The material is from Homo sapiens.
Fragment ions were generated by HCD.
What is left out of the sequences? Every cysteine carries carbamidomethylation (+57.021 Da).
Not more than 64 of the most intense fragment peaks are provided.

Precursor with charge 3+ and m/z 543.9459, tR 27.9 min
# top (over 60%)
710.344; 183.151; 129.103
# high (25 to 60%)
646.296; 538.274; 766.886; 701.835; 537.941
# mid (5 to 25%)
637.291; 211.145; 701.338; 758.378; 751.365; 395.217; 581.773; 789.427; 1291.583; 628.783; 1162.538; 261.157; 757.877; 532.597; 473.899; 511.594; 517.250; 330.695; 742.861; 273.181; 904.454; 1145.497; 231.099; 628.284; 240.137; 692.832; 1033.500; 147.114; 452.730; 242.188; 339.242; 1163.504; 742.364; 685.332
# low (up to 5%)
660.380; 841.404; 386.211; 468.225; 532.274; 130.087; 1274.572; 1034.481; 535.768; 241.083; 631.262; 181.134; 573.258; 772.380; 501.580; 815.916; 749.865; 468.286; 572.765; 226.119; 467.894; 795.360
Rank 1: PLKEEEDEDRKNK - confident, 99%
Modified residues: none | Precursor mass error: +9.4 ppm | Explained intensity: 84% | Protein: Ermin (ERMN, Q8TAM6) | Taxon: Homo sapiens | Order not fixed by the main ion series: R10-K11
Ion assignments:
  710.344 y11 2+
  183.151 a2
  129.103 y1-H2O
  646.296 y10 2+
  538.274 precursor-NH3 3+
  766.886 y12 2+
  701.835 y11-NH3 2+
  537.941 precursor-H2O 3+
  637.291 y10-H2O 2+
  211.145 b2
  701.338 y11-H2O 2+
  758.378 y12-NH3 2+
  395.217 y6 2+
  581.773 y9 2+
  789.427 y6
  1291.583 y10
  1162.538 y9
  261.157 y2
  757.877 y12-H2O 2+
  473.899 y11 3+
  511.594 y12 3+
  517.250 y8 2+
  330.695 y5 2+
  742.861 b12 2+ 13C
  273.181 y4 2+
  904.454 y7
  1033.500 y8
  147.114 y1
  452.730 y7 2+
  242.188 internal-LK
  339.242 b3
  742.364 b12 2+
  685.332 b11 2+
  660.380 y5
  841.404 b7
  386.211 y6-H2O 2+
  130.087 y1-NH3
  573.258 y9-NH3 2+
  468.286 b4
  572.765 y9-H2O 2+